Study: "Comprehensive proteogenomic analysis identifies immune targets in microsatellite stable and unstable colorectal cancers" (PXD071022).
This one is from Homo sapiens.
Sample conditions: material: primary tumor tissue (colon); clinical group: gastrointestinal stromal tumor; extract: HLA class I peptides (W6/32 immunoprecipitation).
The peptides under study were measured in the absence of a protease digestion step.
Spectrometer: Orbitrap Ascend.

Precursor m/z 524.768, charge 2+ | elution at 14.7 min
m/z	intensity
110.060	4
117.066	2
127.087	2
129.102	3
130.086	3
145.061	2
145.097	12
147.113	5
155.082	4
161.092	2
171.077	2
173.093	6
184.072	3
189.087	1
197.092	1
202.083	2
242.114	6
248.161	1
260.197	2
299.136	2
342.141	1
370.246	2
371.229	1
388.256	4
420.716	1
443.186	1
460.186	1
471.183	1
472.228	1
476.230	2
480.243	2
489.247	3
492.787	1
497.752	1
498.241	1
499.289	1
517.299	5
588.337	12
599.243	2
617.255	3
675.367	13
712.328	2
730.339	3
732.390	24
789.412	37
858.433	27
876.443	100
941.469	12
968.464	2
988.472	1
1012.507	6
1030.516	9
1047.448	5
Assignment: ATSGGSAEQIK
Confidence in the match: confident
Alternative assignments: n/a
Calculated monoisotopic mass: 1047.5197 Da
Bonds covered: 10 of 10
Marked peaks:
110.060	4	?
117.066	2	internal-SG-CO
127.087	2	?
129.102	3	y1-H2O
130.086	3	y1-NH3
145.061	2	internal-SG
145.097	12	a2
147.113	5	y1
155.082	4	b2-H2O
161.092	2	internal-TS-CO
171.077	2	internal-TS-H2O
173.093	6	b2
184.072	3	internal-SGG-H2O
189.087	1	internal-TS
197.092	1	?
202.083	2	internal-SGG
242.114	6	b3-H2O
248.161	1	?
260.197	2	y2
299.136	2	b4-H2O
342.141	1	?
370.246	2	y3-H2O
371.229	1	y3-NH3
388.256	4	y3
420.716	1	?
443.186	1	b6-H2O
460.186	1	?
471.183	1	?
472.228	1	?
476.230	2	?
480.243	2	y10-H2O^2+
489.247	3	y10^2+
492.787	1	?
497.752	1	?
498.241	1	?
499.289	1	y4-H2O
517.299	5	y4
588.337	12	y5
599.243	2	?
617.255	3	?
675.367	13	y6
712.328	2	?
730.339	3	?
732.390	24	y7
789.412	37	y8
858.433	27	y9-H2O
876.443	100	y9
941.469	12	?
968.464	2	?
988.472	1	?
1012.507	6	?
1030.516	9	?
1047.448	5	?